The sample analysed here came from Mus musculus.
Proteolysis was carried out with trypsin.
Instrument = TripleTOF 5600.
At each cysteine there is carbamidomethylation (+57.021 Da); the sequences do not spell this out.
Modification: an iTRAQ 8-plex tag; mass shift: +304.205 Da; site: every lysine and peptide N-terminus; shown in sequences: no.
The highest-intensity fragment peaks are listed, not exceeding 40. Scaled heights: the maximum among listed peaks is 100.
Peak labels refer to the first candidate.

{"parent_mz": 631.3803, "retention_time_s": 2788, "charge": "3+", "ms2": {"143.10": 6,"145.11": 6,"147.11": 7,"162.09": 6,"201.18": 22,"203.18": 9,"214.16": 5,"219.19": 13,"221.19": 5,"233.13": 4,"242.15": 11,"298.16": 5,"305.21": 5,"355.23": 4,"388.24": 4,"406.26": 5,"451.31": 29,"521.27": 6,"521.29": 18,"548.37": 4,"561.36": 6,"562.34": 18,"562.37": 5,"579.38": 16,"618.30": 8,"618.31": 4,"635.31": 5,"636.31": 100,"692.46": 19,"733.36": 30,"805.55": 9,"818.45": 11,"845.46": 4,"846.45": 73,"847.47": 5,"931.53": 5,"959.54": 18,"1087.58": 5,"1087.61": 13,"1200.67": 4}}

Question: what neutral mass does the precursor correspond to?
The value is 1891.119 Da, the product of (m/z − 1.00728) and 3.

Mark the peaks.
451.31 y_1, 579.38 y_2, 692.46 y_3, 805.55 y_4, 406.26 b_1, 521.29 b_2, 636.31 b_3, 733.36 b_4, 846.45 b_5, 959.54 b_6, 1087.58 b_7, 1200.67 b_8, 562.34 y_2-NH3, 618.30 b_3-H2O, 818.45 a_5, 931.53 a_6, 214.16 internal LQ-CO, 242.15 internal LQ, 355.23 internal LLQ

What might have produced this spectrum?
TDDPLLQLLQK
P(correct): 99%

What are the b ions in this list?
b1, b2, b3, b4, b5, b6, b7 and b8.